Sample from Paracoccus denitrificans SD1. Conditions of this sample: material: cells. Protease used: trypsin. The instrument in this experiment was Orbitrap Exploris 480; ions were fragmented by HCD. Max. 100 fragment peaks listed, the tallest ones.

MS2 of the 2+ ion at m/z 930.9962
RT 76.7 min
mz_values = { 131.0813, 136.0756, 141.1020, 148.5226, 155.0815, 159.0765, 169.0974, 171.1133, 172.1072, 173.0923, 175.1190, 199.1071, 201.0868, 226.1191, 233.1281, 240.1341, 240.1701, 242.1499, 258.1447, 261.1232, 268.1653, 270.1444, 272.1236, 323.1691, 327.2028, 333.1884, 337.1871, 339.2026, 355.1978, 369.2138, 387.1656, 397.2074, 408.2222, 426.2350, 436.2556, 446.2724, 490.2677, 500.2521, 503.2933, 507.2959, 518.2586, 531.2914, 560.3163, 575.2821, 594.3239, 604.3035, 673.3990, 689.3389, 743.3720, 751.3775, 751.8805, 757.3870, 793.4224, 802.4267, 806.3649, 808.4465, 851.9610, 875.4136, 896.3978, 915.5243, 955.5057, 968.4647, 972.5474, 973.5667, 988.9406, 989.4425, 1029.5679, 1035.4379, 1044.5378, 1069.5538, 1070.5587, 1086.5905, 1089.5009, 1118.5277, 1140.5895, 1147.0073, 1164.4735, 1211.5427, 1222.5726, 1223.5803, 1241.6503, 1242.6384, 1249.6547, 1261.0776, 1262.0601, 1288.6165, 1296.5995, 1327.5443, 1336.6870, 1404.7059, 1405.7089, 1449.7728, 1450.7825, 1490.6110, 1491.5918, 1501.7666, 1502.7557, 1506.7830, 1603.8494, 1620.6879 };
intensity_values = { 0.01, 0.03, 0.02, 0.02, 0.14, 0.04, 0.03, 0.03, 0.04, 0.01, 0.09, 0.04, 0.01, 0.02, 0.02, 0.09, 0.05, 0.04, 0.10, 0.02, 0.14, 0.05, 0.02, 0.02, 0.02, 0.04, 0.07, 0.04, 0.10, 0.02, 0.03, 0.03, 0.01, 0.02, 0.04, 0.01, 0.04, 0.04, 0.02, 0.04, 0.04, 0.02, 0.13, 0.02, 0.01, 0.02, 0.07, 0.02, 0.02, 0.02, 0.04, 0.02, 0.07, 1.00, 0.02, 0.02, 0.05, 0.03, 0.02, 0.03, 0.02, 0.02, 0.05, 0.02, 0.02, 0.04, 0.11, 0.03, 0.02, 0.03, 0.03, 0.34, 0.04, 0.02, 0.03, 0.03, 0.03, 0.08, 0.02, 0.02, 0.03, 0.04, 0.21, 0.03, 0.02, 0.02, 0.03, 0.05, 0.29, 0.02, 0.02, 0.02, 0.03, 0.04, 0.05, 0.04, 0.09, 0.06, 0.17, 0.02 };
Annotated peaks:
175.1190: y1 +R
333.1884: y3 +GT
446.2724: y4 +L
503.2933: y5 +G
560.3163: y6 +G
673.3990: y7 +I
915.5243: y9 +IE
972.5474: y10 +G
1029.5679: y11 +G
1086.5905: y12 +G
1249.6547: y13 +Y
1336.6870: y14 +S
1449.7728: y15 +L
1506.7830: y16 +G
1603.8494: y17 +P
851.9610: y18++ +V
159.0765: b2 +AS
258.1447: b3 +V
355.1978: b4 +P
793.4224: y17-H2O++
240.1341: b3-H2O
337.1871: b4-H2O
507.2959: b6-H2O
594.3239: b7-H2O
757.3870: b8-H2O
131.0813: a2
327.2028: a4
155.0815: int PG
171.1133: int GL
268.1653: int PGL
518.2586: int PGLSY
575.2821: int PGLSYG
136.0756: immonium Y
1450.7825: y15 isotope
Match: ASVPGLSYGGGIEIGGLGTR
Estimated probability: 99%
PTMs: none
Precursor error: +2.0 ppm
Bond coverage: 16 of 19
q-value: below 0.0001
From protein: TonB-dependent receptor (Pden_4382, A1BAA2)
Taxon: Paracoccus denitrificans
Neutral mass: 1859.978 Da
Order not shown by the fragments: A1-S2, I12-E13, G18-T19